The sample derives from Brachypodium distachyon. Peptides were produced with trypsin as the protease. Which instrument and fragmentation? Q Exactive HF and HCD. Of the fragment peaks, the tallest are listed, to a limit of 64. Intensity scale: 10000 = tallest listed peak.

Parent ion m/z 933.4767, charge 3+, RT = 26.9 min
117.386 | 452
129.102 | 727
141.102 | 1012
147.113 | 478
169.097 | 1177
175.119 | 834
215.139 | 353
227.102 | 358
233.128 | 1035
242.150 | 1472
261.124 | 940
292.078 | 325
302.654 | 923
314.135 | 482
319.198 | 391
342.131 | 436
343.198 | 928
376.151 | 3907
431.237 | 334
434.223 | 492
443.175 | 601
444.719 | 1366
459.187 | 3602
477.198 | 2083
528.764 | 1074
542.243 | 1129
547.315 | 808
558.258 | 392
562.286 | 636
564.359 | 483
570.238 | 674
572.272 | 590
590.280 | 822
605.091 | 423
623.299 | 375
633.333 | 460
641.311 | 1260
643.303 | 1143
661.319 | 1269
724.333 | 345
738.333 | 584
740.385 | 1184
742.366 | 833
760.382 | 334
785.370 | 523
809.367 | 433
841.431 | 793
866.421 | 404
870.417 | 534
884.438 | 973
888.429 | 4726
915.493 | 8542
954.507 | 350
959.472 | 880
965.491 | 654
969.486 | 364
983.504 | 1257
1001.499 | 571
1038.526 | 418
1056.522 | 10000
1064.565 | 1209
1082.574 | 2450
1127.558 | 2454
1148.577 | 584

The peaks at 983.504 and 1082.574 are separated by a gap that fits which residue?
The observed gap, 99.070, agrees with the residue mass of valine (V), 99.068.

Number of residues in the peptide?
The peptide is 26 residues long.

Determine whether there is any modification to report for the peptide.
No, nothing to report.

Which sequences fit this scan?
IQTPTDEVVVPYDTLAPAPEDLDATK
Confidence in the match: 99%

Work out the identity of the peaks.
y10 at 1056.522; y8 at 888.429; int PYD at 376.151; y11 at 1127.558; b10 at 1082.574; int PYDT at 477.198; b2 at 242.150; y8^2 at 444.719; int PYDTLA at 661.319; int PTDEVV at 641.311; b9 at 983.504; b10-18 at 1064.565; int AP at 169.097; int PTDEV at 542.243; y10^2 at 528.764; int PY-28 at 233.128; int AP-28 at 141.102; b8 at 884.438; int PY at 261.124; b3 at 343.198; y9 at 959.472; int PYDTL at 590.280; y5 at 547.315; y1-18 at 129.102; int PEDLD at 570.238; b9-18 at 965.491; int PTDE at 443.175; y8-18 at 870.417; b7 at 785.370; y4 at 434.223; int PTD at 314.135; y1 at 147.113; int PED at 342.131; b8-18 at 866.421; y3 at 319.198; int PE at 227.102; int TL at 215.139